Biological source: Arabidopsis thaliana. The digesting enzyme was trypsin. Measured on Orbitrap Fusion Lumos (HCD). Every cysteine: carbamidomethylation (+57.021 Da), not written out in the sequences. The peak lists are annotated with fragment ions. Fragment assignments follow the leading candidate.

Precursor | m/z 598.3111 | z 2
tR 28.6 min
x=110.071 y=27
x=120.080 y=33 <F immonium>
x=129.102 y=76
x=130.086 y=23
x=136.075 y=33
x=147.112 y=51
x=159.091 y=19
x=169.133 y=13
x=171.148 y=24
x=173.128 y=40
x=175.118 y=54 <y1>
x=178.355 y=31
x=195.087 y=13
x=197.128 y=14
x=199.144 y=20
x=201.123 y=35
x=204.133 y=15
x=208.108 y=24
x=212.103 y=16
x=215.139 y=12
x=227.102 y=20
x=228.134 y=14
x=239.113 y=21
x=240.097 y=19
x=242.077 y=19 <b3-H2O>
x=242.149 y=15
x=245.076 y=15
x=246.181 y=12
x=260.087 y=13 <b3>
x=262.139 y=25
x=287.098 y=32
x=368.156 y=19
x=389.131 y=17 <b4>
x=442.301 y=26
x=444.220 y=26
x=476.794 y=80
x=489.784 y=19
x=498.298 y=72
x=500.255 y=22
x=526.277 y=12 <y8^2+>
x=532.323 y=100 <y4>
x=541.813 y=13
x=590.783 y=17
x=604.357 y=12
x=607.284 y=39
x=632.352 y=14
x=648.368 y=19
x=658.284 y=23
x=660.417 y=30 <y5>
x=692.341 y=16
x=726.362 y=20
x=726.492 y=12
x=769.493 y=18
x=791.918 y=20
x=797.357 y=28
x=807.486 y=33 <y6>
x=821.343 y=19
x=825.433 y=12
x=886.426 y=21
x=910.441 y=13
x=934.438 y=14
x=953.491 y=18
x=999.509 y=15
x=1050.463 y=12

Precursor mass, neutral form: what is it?
Take the m/z, subtract 1.00728, multiply what remains by 2, and you get 1194.608 Da.

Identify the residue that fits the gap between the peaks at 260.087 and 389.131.
Measured gap 129.044 versus residue mass 129.043: a match to glutamate (E).

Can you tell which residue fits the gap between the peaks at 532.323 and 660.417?
Observed difference: 128.094. Matching residue: lysine (K). Residue mass: 128.095.

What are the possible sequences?
GSDEFKPFIR (firm, 99%)